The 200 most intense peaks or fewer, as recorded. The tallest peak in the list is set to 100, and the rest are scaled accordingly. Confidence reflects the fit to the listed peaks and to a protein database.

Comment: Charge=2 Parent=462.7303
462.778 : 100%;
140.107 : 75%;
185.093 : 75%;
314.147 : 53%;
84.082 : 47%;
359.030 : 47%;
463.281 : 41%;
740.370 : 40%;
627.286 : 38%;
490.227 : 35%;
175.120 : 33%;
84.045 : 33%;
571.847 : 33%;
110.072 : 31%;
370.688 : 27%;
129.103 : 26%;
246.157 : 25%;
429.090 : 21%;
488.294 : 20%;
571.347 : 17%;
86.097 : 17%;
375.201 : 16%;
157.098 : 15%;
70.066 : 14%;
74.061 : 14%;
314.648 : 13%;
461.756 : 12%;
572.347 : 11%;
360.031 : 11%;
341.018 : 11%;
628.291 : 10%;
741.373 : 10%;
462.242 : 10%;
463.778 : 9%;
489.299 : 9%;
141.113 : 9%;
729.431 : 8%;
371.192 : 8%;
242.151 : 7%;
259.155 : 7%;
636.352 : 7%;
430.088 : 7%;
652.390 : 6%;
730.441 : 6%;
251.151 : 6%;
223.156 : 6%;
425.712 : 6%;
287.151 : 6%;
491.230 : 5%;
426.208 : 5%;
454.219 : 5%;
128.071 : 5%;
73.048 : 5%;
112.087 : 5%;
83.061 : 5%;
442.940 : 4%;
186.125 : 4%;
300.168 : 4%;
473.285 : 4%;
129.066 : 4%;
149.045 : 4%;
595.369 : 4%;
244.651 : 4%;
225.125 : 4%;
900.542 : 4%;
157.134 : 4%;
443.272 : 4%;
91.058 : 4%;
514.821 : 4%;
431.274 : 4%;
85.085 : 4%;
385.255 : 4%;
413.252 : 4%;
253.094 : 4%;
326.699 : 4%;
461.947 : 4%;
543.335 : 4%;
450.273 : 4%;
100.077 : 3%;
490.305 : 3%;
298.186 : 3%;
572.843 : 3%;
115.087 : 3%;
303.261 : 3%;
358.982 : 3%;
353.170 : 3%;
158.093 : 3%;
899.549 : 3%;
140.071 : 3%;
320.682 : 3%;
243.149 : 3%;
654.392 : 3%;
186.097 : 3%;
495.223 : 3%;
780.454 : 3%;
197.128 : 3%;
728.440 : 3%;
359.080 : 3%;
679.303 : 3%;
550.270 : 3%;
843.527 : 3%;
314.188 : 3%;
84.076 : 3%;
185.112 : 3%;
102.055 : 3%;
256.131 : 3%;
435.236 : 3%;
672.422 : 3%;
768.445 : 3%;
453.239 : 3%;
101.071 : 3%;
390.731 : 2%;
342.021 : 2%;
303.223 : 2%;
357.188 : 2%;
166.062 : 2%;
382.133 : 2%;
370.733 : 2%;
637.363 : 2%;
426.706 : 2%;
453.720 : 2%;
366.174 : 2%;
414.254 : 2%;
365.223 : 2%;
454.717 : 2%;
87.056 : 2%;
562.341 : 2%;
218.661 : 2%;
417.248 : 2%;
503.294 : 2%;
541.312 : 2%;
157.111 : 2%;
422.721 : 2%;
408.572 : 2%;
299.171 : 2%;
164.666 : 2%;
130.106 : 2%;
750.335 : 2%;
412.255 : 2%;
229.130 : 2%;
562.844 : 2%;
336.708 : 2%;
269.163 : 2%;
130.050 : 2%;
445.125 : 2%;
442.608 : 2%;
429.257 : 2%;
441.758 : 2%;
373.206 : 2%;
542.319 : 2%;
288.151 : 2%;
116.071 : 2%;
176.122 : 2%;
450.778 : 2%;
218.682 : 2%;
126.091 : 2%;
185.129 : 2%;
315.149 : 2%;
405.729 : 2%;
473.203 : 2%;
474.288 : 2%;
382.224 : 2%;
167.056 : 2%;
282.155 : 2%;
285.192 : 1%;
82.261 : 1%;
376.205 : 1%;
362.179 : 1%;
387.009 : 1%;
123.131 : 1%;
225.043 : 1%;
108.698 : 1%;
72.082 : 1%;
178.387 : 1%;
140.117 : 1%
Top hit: VTPHDEAR
Estimated probability: 50%
Next best: VTHPDEAR, 25%
Two adjacent residues could be the other way round.
Neutral mass: 923.446 Da
What each peak is (first sequence): y1 at 175.120, y2 at 246.157, y3 at 375.201, y4 at 490.227, y5 at 627.286, y5(2+) at 314.147, b4 at 435.236, b5 at 550.270, b6 at 679.303, y1-H2O at 157.111, y1-NH3 at 158.093, y2-NH3 at 229.130, y3-H2O at 357.188, y4-NH3 at 473.203, prec-NH3(2+) at 454.219, imm. P at 70.066, imm. V at 72.082, imm. T at 74.061, imm. E-H2O at 84.045, imm. E at 102.055, imm. H at 110.072, imm. R-NH3 at 112.087, y1 13C at 176.122, y5(2+) 13C at 314.648, y5(2+) 13C2 at 315.149, y3 13C at 376.205, prec-NH3(2+) 13C at 454.717, y4 13C at 491.230, y5 13C at 628.291

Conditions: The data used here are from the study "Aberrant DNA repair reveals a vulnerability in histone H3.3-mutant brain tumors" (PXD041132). The sample was obtained from Homo sapiens. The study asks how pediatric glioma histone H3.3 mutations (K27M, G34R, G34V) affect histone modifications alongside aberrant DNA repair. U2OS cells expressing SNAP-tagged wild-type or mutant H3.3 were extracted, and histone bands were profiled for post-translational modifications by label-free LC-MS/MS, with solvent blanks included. Cleavage enzyme: trypsin. The fragmentation method was HCD, and the measurements were made on Q Exactive HF.